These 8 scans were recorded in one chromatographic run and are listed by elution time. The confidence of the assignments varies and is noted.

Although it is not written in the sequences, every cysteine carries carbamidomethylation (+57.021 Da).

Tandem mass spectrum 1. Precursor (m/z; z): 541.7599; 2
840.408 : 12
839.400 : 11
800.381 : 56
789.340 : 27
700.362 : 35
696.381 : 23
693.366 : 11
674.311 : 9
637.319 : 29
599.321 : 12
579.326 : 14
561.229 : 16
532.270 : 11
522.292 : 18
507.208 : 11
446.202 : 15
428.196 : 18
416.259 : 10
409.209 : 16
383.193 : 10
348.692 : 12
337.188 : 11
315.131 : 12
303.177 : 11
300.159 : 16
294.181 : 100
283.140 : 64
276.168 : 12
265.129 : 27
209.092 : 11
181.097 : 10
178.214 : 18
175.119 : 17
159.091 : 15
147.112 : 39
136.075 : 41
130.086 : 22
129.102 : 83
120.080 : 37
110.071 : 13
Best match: N(-nh3)GKYDLDFK
Probability correct: 0.75
Runners-up: another sequence or form, probability 0.25
Peaks accounted for: 120.080 -> imm. F, 129.102 -> y1-18, 130.086 -> y1-17, 136.075 -> imm. Y, 147.112 -> y1, 265.129 -> b3-18, 276.168 -> y2-18, 283.140 -> b3, 294.181 -> y2, 409.209 -> y3, 428.196 -> b4-18, 446.202 -> b4, 507.208 -> YDLD internal, 522.292 -> y4, 561.229 -> b5, 637.319 -> y5, 674.311 -> b6, 789.340 -> b7, 800.381 -> y6

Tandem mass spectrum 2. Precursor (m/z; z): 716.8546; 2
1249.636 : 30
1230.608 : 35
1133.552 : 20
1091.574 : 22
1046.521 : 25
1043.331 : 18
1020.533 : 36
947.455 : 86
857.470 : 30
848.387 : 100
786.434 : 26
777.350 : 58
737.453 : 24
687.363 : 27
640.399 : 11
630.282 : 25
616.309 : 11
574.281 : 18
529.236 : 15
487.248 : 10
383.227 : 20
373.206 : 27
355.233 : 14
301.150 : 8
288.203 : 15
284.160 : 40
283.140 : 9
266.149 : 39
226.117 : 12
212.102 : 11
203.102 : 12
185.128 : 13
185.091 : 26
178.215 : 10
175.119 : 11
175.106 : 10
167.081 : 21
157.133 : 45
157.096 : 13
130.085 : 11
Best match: TTPSVVAFTAD(-h2o)GER
Probability correct: 0.75
Runners-up: TTPSVVAFTADGE(-h2o)R, probability 0.10; another sequence or form, probability 0.15
Positional isomers that this scan does not fully resolve.
Protein's organism: Homo sapiens
Peaks accounted for (first sequence): 175.106 -> a2, 175.119 -> y1, 185.091 -> b2-18, 203.102 -> b2, 266.149 -> PSV-18 internal, 284.160 -> PSV internal, 383.227 -> PSVV internal, 529.236 -> y5, 630.282 -> y6, 777.350 -> y7, 848.387 -> y8, 947.455 -> y9, 1046.521 -> y10, 1133.552 -> y11, 1230.608 -> y12

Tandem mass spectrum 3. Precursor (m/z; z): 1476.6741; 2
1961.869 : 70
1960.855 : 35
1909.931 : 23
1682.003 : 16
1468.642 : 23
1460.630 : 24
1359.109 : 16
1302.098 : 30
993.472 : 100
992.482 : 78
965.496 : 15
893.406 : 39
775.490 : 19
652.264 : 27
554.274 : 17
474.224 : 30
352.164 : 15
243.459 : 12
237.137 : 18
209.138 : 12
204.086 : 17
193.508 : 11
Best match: HVN(deam)GQDQIVPGLYACGEAACASVHGANR
Probability correct: 0.60
Runners-up: another sequence or form, probability 0.40
Peaks accounted for: 209.138 -> a2, 237.137 -> b2, 352.164 -> b3, 554.274 -> y5, 652.264 -> b6, 893.406 -> b8, 992.482 -> b9, 1960.855 -> y19, 1961.869 -> y19 13C

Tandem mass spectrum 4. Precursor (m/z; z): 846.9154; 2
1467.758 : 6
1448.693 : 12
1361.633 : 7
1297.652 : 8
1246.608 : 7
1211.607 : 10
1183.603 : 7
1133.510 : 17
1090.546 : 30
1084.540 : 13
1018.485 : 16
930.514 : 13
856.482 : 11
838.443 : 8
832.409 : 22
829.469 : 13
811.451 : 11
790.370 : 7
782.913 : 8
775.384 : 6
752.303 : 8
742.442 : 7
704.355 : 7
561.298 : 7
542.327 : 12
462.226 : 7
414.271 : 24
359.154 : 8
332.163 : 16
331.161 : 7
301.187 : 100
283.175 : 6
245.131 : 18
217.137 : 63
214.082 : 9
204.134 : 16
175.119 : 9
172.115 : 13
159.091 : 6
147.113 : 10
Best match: MLSS(fo)GVCTSTVQLPGK
Probability correct: 0.80
Runners-up: another sequence or form, probability 0.20
Peaks accounted for: 147.113 -> y1, 204.134 -> y2, 217.137 -> a2, 245.131 -> b2, 283.175 -> y3-18, 301.187 -> y3, 332.163 -> b3, 359.154 -> SS(fo)GV internal, 414.271 -> y4, 542.327 -> y5, 742.442 -> y7, 829.469 -> y8, 930.514 -> y9, 1090.546 -> y10, 1448.693 -> y14

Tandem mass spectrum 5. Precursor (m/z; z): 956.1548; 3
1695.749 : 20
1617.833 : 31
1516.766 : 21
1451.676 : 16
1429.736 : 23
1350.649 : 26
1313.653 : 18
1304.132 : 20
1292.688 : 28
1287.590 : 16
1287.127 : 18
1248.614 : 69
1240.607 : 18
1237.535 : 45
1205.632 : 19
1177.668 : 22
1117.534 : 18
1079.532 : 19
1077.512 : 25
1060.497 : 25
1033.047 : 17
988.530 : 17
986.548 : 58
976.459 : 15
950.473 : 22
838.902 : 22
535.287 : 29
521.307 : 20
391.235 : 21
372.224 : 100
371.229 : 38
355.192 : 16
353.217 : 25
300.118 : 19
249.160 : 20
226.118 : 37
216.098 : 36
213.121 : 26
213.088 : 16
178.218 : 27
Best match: KIEPELD(-h2o)GSAQVTSHDASTNGLINFIK
Probability correct: 0.25
Runners-up: KIEPELDGS(-h2o)AQVTSHDASTNGLINFIK, probability 0.05; another sequence or form, probability 0.70
Positional isomers that this scan does not fully resolve.
Peaks accounted for (first sequence): 216.098 -> GSA internal, 353.217 -> b3-18, 371.229 -> b3, 521.307 -> y4, 950.473 -> p-17^3+, 1060.497 -> b21^2+, 1177.668 -> y11, 1248.614 -> y24^2+, 1292.688 -> y12, 1304.132 -> b25^2+, 1429.736 -> y13, 1516.766 -> y14, 1617.833 -> y15

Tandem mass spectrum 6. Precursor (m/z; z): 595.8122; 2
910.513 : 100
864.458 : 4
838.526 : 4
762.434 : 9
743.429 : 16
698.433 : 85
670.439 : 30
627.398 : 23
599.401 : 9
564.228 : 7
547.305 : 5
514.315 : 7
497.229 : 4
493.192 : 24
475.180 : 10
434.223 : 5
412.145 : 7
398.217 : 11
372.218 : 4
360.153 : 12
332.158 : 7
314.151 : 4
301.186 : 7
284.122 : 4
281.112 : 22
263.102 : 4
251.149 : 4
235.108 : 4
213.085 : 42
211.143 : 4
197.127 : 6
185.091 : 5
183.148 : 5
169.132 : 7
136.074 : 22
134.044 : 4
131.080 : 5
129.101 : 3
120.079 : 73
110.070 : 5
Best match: RPLFLAPDFD
Probability correct: 0.99
PTMs: none | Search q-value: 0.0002 | Protein's organism: Homo sapiens | Cleavage: one end was not made by the enzyme
Peaks accounted for: 120.079 -> imm. F, 134.044 -> y1, 183.148 -> PL-28 internal, 185.091 -> PD-28 internal, 211.143 -> PL internal, 213.085 -> PD internal, 263.102 -> y2-18, 281.112 -> y2, 284.122 -> APD internal, 360.153 -> PDF internal, 475.180 -> y4-18, 493.192 -> y4, 514.315 -> b4, 564.228 -> y5, 599.401 -> a5, 627.398 -> b5, 670.439 -> a6, 698.433 -> b6, 910.513 -> b8

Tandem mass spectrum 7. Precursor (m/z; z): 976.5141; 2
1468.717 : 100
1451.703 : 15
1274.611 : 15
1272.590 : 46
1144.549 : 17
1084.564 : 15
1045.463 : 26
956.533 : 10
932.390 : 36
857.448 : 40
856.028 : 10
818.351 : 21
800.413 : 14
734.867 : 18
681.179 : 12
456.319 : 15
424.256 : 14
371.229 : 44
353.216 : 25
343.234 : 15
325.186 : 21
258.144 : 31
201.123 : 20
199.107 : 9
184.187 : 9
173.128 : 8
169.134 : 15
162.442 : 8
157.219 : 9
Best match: ISLGLPVGAVINCAD(-h2o)NTGAK
Probability correct: 0.25
Runners-up: ISLGLPVGAVINCADNT(-h2o)GAK, probability 0.10; another sequence or form, probability 0.65
Positional isomers that this scan does not fully resolve.
Peaks accounted for (first sequence): 173.128 -> a2, 201.123 -> b2, 258.144 -> y3-17, 325.186 -> PVGA internal, 343.234 -> a4, 353.216 -> b4-18, 371.229 -> b4, 424.256 -> PVGAV internal, 734.867 -> y15^2+, 818.351 -> y8, 932.390 -> y9, 1045.463 -> y10, 1144.549 -> y11, 1272.590 -> y13, 1451.703 -> y15-17, 1468.717 -> y15

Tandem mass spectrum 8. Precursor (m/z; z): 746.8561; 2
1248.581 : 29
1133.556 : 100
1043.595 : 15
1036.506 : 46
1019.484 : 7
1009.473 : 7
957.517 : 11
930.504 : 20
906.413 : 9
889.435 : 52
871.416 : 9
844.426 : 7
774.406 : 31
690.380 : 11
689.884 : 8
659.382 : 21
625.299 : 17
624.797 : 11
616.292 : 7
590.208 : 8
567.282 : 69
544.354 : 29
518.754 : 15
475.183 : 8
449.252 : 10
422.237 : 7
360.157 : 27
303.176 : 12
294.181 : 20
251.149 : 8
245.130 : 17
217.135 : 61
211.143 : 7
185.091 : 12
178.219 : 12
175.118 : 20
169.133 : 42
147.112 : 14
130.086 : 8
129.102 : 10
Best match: LMDPFDDDLKQR
Probability correct: 0.99
PTMs: none | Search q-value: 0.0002 | Protein's organism: Homo sapiens | Cleavage: one end was not made by the enzyme
Peaks accounted for: 175.118 -> y1, 217.135 -> a2, 245.130 -> b2, 303.176 -> y2, 360.157 -> b3, 475.183 -> DPFD internal, 518.754 -> y8^2+, 544.354 -> y4, 567.282 -> y9^2+, 590.208 -> PFDDD internal, 624.797 -> y10^2+, 625.299 -> y10^2+ 13C, 659.382 -> y5, 774.406 -> y6, 871.416 -> y7-18, 889.435 -> y7, 1019.484 -> y8-17, 1036.506 -> y8, 1133.556 -> y9, 1248.581 -> y10

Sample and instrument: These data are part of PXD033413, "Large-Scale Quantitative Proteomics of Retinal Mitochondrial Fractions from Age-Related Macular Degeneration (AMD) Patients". Source organism: Homo sapiens. RPE pellets freeze/thawed, differential centrifugation to organelle-enriched fraction; surfactant cocktail extraction, precipitation, on-pellet tryptic digestion; nano-LC (65 cm C18, 180 min) Orbitrap Fusion Lumos DDA, HCD, 240k MS1 (IonStar label-free). Conditions of this sample: material: retinal pigment epithelium, organelle-enriched fraction; clinical group: early AMD (Minnesota Grading System stage 2). The protein sample was treated with trypsin for digestion. The data come from Orbitrap Fusion Lumos.